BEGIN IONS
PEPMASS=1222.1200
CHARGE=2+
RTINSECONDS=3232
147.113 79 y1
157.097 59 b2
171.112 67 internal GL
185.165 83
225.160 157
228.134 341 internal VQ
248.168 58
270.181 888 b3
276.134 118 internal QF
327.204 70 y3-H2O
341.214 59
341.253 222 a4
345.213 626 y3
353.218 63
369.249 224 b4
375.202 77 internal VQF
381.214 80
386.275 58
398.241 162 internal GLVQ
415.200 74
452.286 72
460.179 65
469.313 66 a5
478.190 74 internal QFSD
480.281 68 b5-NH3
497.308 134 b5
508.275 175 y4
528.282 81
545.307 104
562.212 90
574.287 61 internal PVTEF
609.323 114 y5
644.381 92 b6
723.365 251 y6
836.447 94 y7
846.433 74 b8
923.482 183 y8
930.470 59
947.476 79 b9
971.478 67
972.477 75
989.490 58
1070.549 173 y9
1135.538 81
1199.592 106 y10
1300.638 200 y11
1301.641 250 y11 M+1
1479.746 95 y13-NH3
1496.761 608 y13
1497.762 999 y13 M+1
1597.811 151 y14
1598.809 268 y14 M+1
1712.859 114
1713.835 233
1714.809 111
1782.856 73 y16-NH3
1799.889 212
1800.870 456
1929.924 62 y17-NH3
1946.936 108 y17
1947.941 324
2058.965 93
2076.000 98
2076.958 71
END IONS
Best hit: VGLVQFSDTPVTEFSLNTYPTK
Confidence in the match: 99%
Formula: C112H171N25O36
Mass error: -2.6 ppm
Matched intensity: 71%
Bonds covered: 17 of 21
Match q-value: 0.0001
Protein's organism: Bos taurus
Precursor neutral mass: 2442.225 Da

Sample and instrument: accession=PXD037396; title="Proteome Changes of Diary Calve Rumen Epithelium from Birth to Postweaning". The sample was taken from Bos taurus. Sample details: strain: Holstein; material: rumen epithelium. Protein cleavage by trypsin. MS/MS on Q Exactive HF, fragmentation by HCD.